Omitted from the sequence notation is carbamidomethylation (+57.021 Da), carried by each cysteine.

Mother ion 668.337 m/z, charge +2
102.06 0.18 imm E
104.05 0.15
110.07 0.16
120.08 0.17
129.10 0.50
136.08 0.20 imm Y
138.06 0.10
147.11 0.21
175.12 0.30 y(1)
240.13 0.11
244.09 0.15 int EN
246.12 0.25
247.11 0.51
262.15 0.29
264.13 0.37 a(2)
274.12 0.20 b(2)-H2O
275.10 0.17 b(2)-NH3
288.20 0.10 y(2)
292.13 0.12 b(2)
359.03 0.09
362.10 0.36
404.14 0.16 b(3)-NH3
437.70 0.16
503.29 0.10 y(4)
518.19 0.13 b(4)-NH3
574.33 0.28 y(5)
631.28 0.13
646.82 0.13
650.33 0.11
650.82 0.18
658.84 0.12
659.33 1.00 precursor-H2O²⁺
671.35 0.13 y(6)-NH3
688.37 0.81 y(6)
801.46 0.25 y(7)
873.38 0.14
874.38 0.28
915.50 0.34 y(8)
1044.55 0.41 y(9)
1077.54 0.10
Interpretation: QYENINANTIR (confidence 0.99)
Chemical formula: C56H90N18O20
Calculated mass: 1334.6579 Da
Intensity explained: 56%
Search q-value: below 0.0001

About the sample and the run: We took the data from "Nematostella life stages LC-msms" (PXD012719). In terms of species, the sample is from Nematostella vectensis. Protein cleavage by trypsin. Which instrument and fragmentation? Q Exactive and HCD.